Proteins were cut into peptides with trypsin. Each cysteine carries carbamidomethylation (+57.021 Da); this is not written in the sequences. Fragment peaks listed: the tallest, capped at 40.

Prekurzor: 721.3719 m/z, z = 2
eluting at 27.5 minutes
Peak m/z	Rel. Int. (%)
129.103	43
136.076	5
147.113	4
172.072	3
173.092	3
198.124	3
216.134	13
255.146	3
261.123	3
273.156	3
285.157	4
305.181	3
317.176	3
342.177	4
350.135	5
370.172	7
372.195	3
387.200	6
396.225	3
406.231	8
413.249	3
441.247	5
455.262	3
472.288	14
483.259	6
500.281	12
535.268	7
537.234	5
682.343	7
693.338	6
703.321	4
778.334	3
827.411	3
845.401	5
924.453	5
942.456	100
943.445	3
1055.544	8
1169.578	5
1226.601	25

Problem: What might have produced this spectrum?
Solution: SKGNIPYFETSAK
Confidence: 99%

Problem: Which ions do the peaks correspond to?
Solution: {"y1-18": 129.10, "imm(Y)": 136.08, "y1": 147.11, "internal GN": 172.07, "b2-18": 198.12, "b2": 216.13, "b3-18": 255.15, "internal PY": 261.12, "b3": 273.16, "internal GNI": 285.16, "y3": 305.18, "b4-17": 370.17, "b7-17^2+": 372.20, "b4": 387.20, "y4": 406.23, "internal KGNI": 413.25, "a5": 472.29, "b5-17": 483.26, "b5": 500.28, "y5": 535.27, "internal PYFE": 537.23, "y6": 682.34, "y7": 845.40, "y8-18": 924.45, "y8": 942.46, "y9": 1055.54, "y10": 1169.58, "y11": 1226.60}

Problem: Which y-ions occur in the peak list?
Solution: y1, y3, y4, y5, y6, y7, y8, y9, y10 and y11.

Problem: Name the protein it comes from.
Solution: Uncharacterized protein (SMACR_02569, A0A8S8ZWY1), residues 147 to 159.